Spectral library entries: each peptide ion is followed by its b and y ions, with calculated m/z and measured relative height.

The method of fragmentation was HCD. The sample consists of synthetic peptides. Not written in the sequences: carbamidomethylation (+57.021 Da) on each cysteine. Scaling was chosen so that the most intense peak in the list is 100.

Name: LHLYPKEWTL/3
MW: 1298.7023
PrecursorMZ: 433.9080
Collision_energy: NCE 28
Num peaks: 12
132.102 63 y1
233.150 8 y2
251.150 100 b2
364.234 64 b3
419.229 1 y3
441.248 4 b7++
527.298 33 b4
534.287 4 b8++
584.811 3 b9++
752.445 2 b6
773.419 3 y6
881.488 4 b7

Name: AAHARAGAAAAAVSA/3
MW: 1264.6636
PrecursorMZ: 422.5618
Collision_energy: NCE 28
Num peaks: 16
143.081 3 b2
177.087 40 y2
276.155 1 y3
280.140 2 b3
353.691 3 b8++
389.209 18 b9++
424.728 54 b10++
460.246 100 b11++
495.765 53 b12++
545.299 3 b13++
588.815 1 b14++
706.374 2 b8
777.411 3 b9
848.449 5 b10
919.486 7 b11
990.523 16 b12

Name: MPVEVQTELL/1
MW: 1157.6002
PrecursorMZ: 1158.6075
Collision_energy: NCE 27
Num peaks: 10
229.101 3 b2
245.186 4 y2
328.169 25 b3
457.212 82 b4
556.280 100 b5
603.335 11 y5
684.339 95 b6
785.386 38 b7
914.429 92 b8
1027.513 61 b9

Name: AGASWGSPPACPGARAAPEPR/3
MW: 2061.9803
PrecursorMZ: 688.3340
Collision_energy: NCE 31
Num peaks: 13
129.066 5 b2
175.119 8 y1
200.103 9 b3
272.172 20 y2
287.135 7 b4
473.214 2 b5
511.281 5 y10++
675.341 18 y13++
723.867 100 y14++
767.383 27 y15++
795.894 81 y16++
888.934 20 y17++
932.450 5 y18++